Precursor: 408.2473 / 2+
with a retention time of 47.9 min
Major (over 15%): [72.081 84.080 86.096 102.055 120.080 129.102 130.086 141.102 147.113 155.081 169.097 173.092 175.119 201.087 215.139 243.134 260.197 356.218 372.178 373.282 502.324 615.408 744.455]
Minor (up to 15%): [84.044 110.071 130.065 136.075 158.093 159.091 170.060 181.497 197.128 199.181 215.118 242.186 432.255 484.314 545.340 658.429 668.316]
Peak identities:
84.044: E-18 immonium
84.080: K-17 immonium
86.096: L/I immonium
102.055: E immonium
129.102: y1-18
130.086: y1-17
147.113: y1
173.092: a2
201.087: b2
215.139: internal EI-28
242.186: y2-18
243.134: internal EI
260.197: y2
356.218: internal IEL
372.178: internal EIE
373.282: y3
484.314: y4-18
502.324: y4
615.408: y5
744.455: y6
Proposed peptides:
1. AEIELLK (99%)
Modifications: none
Molecular formula: C37H66N8O12
Theoretical neutral mass: 814.4800 Da
Precursor mass error: +0.0 ppm
Backbone bonds with an ion: 6 of 6
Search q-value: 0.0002
Species: Toxoplasma gondii
Stretches of unproven order: none

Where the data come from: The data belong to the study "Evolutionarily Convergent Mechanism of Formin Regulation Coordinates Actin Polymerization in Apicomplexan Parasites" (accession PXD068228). The sample was taken from Toxoplasma gondii ME49. Conditions of this sample: strain: ME49; extract: in-gel tryptic digest. Enzymatic digestion was performed using trypsin. Data acquired on Orbitrap Eclipse.